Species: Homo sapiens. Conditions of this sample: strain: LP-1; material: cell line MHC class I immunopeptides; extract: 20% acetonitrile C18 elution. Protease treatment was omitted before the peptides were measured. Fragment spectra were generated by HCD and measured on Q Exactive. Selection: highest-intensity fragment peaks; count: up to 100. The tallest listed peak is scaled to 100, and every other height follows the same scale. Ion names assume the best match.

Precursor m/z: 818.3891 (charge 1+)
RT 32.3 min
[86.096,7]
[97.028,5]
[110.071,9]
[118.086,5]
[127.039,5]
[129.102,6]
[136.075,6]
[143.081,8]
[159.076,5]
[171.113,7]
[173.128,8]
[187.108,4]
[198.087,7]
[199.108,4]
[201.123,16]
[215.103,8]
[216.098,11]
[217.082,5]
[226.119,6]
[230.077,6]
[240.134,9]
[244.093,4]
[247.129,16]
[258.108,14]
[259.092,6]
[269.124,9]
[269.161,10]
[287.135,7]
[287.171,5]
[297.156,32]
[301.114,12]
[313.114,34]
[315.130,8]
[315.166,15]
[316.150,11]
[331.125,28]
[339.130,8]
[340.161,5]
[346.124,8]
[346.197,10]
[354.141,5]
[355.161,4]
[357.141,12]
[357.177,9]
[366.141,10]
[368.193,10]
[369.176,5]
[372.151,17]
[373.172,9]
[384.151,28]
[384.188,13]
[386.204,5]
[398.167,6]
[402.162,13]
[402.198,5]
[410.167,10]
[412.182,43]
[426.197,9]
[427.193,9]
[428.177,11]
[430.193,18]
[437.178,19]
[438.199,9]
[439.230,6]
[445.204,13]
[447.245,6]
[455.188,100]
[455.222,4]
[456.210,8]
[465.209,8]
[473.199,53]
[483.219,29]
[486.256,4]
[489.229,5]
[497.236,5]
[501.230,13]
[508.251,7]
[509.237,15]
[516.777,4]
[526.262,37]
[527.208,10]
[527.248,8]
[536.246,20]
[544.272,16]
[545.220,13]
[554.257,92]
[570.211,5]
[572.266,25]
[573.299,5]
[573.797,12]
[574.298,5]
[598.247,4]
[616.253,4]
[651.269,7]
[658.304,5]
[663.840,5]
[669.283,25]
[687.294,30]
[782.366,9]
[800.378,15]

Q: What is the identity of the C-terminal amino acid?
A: Residue: leucine or isoleucine (L/I).

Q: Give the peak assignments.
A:
ion	m/z
immonium L/I	86.096
b2	143.081
GGT-18 internal	198.087
GGT internal	216.098
DGG internal	230.077
ADG internal	244.093
y2	247.129
b3	258.108
a4	287.135
ADGG internal	301.114
b4	315.130
GGTV internal	315.166
TVD internal	316.150
DGGT internal	331.125
y3	346.197
b5-18	354.141
b5	372.151
GTVD internal	373.172
a6	445.204
y4	447.245
b6-18	455.188
b6	473.199
y5-18	486.256
a7	544.272
b7-18	554.257
b7	572.266
y7-18	658.304
b8-18	669.283
b8	687.294
p-18	800.378

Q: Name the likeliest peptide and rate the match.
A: AADGGTVDL
ID confidence: confident, 99%

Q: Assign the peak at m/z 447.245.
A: Identity of m/z 447.245: y4 - the last 4 residues (TVDL), charge 1+.

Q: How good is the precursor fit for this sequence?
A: Using the theoretical m/z of 818.3890, one obtains an error of +0.1 ppm.

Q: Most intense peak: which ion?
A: The ion b6-18 gives the peak at m/z 455.188; it corresponds to the first 6 residues (AADGGT), charge 1+ after loss of water.